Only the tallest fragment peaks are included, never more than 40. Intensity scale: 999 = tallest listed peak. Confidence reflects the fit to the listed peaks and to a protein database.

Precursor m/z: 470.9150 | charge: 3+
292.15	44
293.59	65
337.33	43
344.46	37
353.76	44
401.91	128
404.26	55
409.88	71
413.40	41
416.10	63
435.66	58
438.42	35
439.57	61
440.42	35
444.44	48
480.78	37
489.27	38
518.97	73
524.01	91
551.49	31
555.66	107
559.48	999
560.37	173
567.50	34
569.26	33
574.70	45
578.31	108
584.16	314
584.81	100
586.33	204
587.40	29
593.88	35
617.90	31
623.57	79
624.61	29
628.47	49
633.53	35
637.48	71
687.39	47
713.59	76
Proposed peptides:
1. HSIEKETPTNVR (prob. 0.99)
Mods: none
Calculated mass: 1409.7263 Da
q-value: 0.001
Residues whose order the peaks leave open: H1-E6, T9-R12
Ion assignments: 586.33 [y5] | 578.31 [b5-NH3] | 584.81 [y10-H2O(2+)] | 687.39 [y6] | 489.27 [y4] | 587.40 [y5 isotope]

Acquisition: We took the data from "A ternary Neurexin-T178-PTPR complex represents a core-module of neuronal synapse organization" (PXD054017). Species listed for the study: Mus musculus and Rattus norvegicus. Experimental condition: material: brain membrane fraction; genotype: NRX3 knockout; treatment: affinity purification with anti-NRX3; method: Orbitrap Elite, CID top10. The proteins had been digested by trypsin. Fragmentation = CID. The fragment scans are low resolution (about ±0.5 m/z).